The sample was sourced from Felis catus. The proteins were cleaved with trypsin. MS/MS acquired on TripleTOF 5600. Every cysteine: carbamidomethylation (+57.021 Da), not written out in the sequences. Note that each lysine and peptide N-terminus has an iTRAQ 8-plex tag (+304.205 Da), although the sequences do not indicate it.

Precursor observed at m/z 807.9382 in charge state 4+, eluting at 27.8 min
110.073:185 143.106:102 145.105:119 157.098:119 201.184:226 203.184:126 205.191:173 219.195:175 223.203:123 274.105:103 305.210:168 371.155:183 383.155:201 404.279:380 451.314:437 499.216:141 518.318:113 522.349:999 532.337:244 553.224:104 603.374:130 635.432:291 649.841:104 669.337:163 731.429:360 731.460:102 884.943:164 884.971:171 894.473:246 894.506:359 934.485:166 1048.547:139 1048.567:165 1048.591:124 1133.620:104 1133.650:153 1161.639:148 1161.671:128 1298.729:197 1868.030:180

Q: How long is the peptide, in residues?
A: It has 24 residues.

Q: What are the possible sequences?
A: VQAQYPGIHINNEVVEPSGEQIAK (near certain)

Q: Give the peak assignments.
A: 522.349 y2, 451.314 y1, 404.279 b1, 731.429 b4, 894.506 b5, 635.432 y3, 532.337 b2, 1298.729 b9, 110.073 H immonium, 371.155 internal-EPSG, 1868.030 b14, 884.971 b13^2, 305.210 whole tag, 934.485 b14^2, 1048.567 b7, 1133.650 y8, 499.216 internal-PSGEQ, 603.374 b3, 1161.671 b8, 274.105 internal-SGE

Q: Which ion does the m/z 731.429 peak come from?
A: m/z 731.429 = b4; the first 4 residues (VQAQ), charge 1+.